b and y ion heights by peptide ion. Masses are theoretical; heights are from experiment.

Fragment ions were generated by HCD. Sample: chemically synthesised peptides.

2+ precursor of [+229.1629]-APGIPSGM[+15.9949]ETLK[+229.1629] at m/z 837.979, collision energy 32
301.207/100.0 [b1]
376.276/29.3 [y1]
398.260/2.4 [b2]
455.282/24.4 [b3]
489.360/14.6 [y2]
554.299/26.8 [y8²⁺]
568.366/70.8 [b4]
590.407/17.1 [y3]
687.879/21.9 [y11²⁺]
719.450/9.8 [y4]
923.507/2.4 [y6]
1010.539/2.4 [y7]
1107.592/31.7 [y8]
1374.750/19.5 [y11]

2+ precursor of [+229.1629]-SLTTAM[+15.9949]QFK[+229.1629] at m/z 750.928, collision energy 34
317.202/91.0 [b1]
376.276/100.0 [y1]
430.286/92.0 [b2]
523.344/66.0 [y2]
531.334/78.0 [b3]
632.382/55.0 [b4]
651.403/56.0 [y3]
703.419/79.0 [b5]
798.438/18.0 [y4]
850.454/21.0 [b6]
869.475/16.0 [y5]
970.523/23.0 [y6]
978.513/17.0 [b7]
1071.571/22.0 [y7]
1125.581/15.0 [b8]
1184.655/13.0 [y8]

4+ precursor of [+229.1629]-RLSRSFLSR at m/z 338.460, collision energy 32
175.119/51.0 [y1]
188.121/1.0 [y3²⁺]
193.639/12.0 [b1²⁺]
248.168/32.0 [b4³⁺]
250.181/3.0 [b2²⁺]
262.151/100.0 [y2]
277.178/6.0 [b5³⁺]
293.697/7.0 [b3²⁺]
326.201/6.0 [b6³⁺]
363.896/3.0 [b7³⁺]
371.748/5.0 [b4²⁺]
375.235/72.0 [y3]
383.222/3.0 [y6²⁺]
386.271/2.0 [b1]
392.907/12.0 [b8³⁺]
415.264/2.0 [b5²⁺]
426.738/28.0 [y7²⁺]
483.280/29.0 [y8²⁺]
522.303/23.0 [y4]
545.340/3.0 [b7²⁺]
586.387/5.0 [b3]
609.336/22.0 [y5]

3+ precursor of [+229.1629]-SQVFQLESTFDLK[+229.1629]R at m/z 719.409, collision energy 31
175.119/23.0 [y1]
266.692/3.0 [y2²⁺]
317.202/12.0 [b1]
323.234/100.0 [y3²⁺]
380.748/6.0 [y4²⁺]
445.261/14.0 [b2]
454.282/3.0 [y5²⁺]
544.329/31.0 [b3]
548.322/54.0 [y7²⁺]
612.843/5.0 [y8²⁺]
645.461/7.0 [y3]
669.385/8.0 [y9²⁺]
691.398/27.0 [b4]
733.414/8.0 [y10²⁺]
760.488/5.0 [y4]
806.948/21.0 [y11²⁺]
819.456/31.0 [b5]
856.483/14.0 [y12²⁺]
907.556/6.0 [y5]
920.512/14.0 [y13²⁺]
932.540/13.0 [b6]
991.554/40.0 [b13²⁺]
1008.604/6.0 [y6]
1061.583/23.0 [b7]
1095.636/13.0 [y7]
1148.615/5.0 [b8]
1224.679/9.0 [y8]
1249.663/3.0 [b9]
1337.763/6.0 [y9]
1511.758/25.0 [b11]
1612.890/3.0 [y11]

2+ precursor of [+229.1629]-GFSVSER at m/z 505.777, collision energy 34
175.119/100.0 [y1]
287.192/10.0 [b1]
304.162/4.0 [y2]
391.194/3.0 [y3]
434.260/11.0 [b2]
490.262/4.0 [y4]
521.292/43.0 [b3]
577.294/11.0 [y5]
620.361/47.0 [b4]
707.393/38.0 [b5]
724.362/8.0 [y6]
836.435/49.0 [b6]

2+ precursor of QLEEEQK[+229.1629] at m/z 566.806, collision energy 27
242.150/45.0 [b2]
371.193/27.0 [b3]
376.276/100.0 [y1]
504.334/94.0 [y2]
633.377/66.0 [y3]
762.419/59.0 [y4]
891.462/70.0 [y5]